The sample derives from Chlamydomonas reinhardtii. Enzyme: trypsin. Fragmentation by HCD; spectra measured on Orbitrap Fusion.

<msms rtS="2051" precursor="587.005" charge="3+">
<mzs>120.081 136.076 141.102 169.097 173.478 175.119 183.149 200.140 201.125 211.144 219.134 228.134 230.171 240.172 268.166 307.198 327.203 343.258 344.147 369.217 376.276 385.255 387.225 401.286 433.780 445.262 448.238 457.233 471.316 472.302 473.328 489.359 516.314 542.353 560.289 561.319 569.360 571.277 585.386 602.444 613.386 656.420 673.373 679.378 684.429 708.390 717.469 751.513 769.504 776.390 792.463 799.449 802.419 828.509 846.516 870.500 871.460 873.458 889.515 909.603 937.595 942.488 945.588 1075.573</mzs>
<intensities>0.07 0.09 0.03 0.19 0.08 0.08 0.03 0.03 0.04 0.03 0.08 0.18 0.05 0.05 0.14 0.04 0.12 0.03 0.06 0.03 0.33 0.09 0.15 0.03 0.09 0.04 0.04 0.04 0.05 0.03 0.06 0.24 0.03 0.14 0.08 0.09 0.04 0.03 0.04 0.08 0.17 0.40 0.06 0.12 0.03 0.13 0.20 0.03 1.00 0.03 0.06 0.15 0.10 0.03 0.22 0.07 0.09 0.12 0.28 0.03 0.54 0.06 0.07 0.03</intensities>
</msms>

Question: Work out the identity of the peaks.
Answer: [(175.119, "y(1)"), (401.286, "y(3)"), (516.314, "y(4)"), (679.378, "y(5)"), (792.463, "y(6)"), (889.515, "y(7)"), (445.262, "y(7)^2+"), (1075.573, "y(9)"), (471.316, "b(3)"), (542.353, "b(4)"), (613.386, "b(5)"), (684.429, "b(6)"), (799.449, "b(7)"), (870.500, "b(8)"), (136.076, "Y immonium"), (230.171, "cleaved tag")]

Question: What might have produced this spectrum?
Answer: [+229.1629]-AVAAAADAPLYDLLR (very high, 99%)